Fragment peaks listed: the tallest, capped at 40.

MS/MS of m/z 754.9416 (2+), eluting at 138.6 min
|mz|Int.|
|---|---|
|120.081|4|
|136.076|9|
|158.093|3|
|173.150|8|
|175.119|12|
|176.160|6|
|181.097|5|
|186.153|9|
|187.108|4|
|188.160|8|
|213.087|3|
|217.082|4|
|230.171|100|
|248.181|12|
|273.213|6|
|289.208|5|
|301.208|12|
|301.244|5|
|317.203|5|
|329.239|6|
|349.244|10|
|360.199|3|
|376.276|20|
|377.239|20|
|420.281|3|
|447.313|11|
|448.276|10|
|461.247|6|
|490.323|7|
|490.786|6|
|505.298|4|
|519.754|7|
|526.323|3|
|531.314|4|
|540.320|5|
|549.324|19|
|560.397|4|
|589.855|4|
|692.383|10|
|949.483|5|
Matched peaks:
y1: 376.276
y2: 447.313
y3: 560.397
b1: 377.239
b2: 490.323
b4: 692.383
b6: 949.483
a1: 349.244
immonium F: 120.081
tag ion: 230.171
Top hit: [TMT6plex]-FLSDEQIAK[TMT6plex]
Assignment confidence: 99%
Modifications: a TMT 6/10/11-plex tag on the N-terminus and a TMT 6/10/11-plex tag on K9
Intensity explained: 49%
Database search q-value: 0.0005
Stretches of unproven order: S3-D4, E5-Q6

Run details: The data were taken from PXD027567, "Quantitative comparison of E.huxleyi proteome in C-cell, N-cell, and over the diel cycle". In terms of species, the sample is from Emiliania huxleyi. Peptides were generated by digestion with trypsin. Instrument: Q Exactive HF; fragmentation: HCD.